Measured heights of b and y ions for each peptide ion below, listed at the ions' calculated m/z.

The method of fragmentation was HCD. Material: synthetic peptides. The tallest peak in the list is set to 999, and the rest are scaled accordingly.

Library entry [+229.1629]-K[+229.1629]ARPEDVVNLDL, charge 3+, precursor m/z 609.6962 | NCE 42
132.1019:90 y1
247.1288:70 y2
294.2177:10 b1^2
407.7868:60 b3^2
520.8345:70 b5^2
578.3480:999 b6^2
587.4281:20 b1
627.8821:240 b7^2
677.4164:110 b8^2
734.4378:250 b9^2
848.4933:20 b11^2
1155.6886:20 b6

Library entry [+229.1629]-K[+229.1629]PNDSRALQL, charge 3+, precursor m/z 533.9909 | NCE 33
294.2177:714 b1^2
457.2790:999 b4^2
687.4148:285 y6
1013.5374:143 y9

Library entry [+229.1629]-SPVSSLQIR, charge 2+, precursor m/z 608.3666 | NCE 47
175.1190:999 y1
288.2030:100 y2
317.2022:400 b1
414.2550:20 b2
513.3234:140 b3
600.3555:200 b4
616.3777:40 y5
687.3875:330 b5
703.4097:100 y6
800.4716:80 b6
802.4781:50 y7
899.5309:150 y8
928.5301:40 b7

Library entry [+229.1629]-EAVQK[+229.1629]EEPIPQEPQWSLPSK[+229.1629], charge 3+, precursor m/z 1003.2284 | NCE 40
280.6839:10 y3^2
359.2128:130 b1
376.2757:230 y1
430.2499:170 b2
463.3078:110 y2
507.8210:60 b5^2
529.3184:140 b3
560.3605:999 y3
572.3423:200 b6^2
636.8636:340 b7^2
657.3769:120 b4
673.4446:160 y4
685.3900:330 b8^2
741.9321:140 b9^2
760.4766:180 y5
854.4877:30 b11^2
919.0090:20 b12^2
946.5559:100 y6
1014.6348:80 b5
1074.6145:20 y7
1143.6774:130 b6
1171.6672:90 y8
1272.7200:160 b7
1300.7098:30 y9
1369.7727:90 b8
1482.8568:60 b9
1525.8212:20 y11

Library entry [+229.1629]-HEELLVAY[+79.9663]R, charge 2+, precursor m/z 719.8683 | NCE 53
175.1190:739 y1
367.2291:549 b1
369.7028:70 b4^2
418.1486:110 y2
489.1857:140 y3
496.2717:490 b2
588.2542:100 y4
625.3143:999 b3
701.3382:50 y5
738.3984:330 b4
814.4222:50 y6
851.4824:60 b5

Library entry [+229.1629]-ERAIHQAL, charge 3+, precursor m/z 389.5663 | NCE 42
132.1019:440 y1
203.1390:100 y2
258.1606:999 b2^2
293.6791:759 b3^2
326.6925:30 y6^2
350.2212:649 b4^2
359.2128:160 b1
418.7506:729 b5^2
482.7799:70 b6^2
515.3139:170 b2
586.3510:140 b3
652.3777:90 y6
699.4351:330 b4
836.4940:50 b5

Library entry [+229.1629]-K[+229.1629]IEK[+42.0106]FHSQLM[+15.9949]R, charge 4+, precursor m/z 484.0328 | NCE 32
175.1190:370 y1
294.2177:130 b1^2
325.6682:30 y5^2
350.7597:50 b2^2
394.1976:120 y6^2
415.2810:230 b3^2
428.6007:709 b6^3
435.2384:180 y3
457.6114:549 b7^3
500.3338:989 b4^2
537.9922:230 b9^3
563.2970:170 y4
573.8680:999 b5^2
587.0041:130 b10^3
642.3975:190 b6^2
650.3290:470 y5
685.9135:60 b7^2
787.3879:60 y6